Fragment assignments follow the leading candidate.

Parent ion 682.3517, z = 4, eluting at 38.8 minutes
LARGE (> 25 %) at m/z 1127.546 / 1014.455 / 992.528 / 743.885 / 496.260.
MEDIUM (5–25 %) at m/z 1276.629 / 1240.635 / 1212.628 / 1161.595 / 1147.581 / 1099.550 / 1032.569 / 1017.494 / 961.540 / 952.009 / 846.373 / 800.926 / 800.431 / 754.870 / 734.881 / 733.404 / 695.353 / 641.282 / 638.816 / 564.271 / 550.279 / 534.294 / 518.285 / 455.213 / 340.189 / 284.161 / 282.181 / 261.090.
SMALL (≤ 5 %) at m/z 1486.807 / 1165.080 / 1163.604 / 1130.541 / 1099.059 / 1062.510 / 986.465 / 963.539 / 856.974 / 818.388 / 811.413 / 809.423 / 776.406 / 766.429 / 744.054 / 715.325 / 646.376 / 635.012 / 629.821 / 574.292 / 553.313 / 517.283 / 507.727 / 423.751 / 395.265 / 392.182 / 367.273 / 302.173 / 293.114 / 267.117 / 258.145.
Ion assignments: [(518.285, "y4"), (646.376, "y5 +K"), (733.404, "y6 +S"), (423.751, "y7 2+ +I"), (1032.569, "y9 +AD"), (1147.581, "y10 +D"), (574.292, "y10 2+"), (1276.629, "y11 +E"), (638.816, "y11 2+"), (695.353, "y12 2+ +I"), (743.885, "y13 2+ +P"), (496.260, "y13 3+"), (800.431, "y14 2+ +L"), (856.974, "y15 2+ +L"), (302.173, "b3 +TSI"), (715.325, "b6 +VE(+21.98)Y"), (846.373, "b7 +M"), (1014.455, "b9 +PA"), (1127.546, "b10 +L"), (1240.635, "b11 +L"), (258.145, "y2-H2O"), (1130.541, "y10-NH3"), (629.821, "y11-H2O 2+"), (734.881, "y13-H2O 2+"), (284.161, "b3-H2O"), (986.465, "a9"), (1099.550, "a10"), (1212.628, "a11"), (282.181, "PAL internal"), (340.189, "PIE internal"), (395.265, "PALL internal"), (455.213, "PIED internal"), (641.282, "PIEDAD internal"), (800.926, "y14 2+ 13C")]
Best hit: TSIVEYMPALLPIEDADISKELEK plus a sodium ion in place of a proton (+21.982 Da), site not determined - 90%
Source protein: Dihydrolipoyl dehydrogenase (lpdA, A0A7Y4II74)
Residues: 200-223
Measured neutral mass: 2725.378 Da

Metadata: The origin of the sample is Myxococcus xanthus. Experimental condition: material: cells; treatment: biotin 100 µM and cephalexin 35 µg/ml; time: 4 h; medium: 1% CTT liquid medium; extract: streptavidin enrichment of biotinylated proteins, on-bead tryptic digest. The enzyme used for digestion was trypsin. Instrument = Orbitrap Exploris 480; fragmentation = HCD.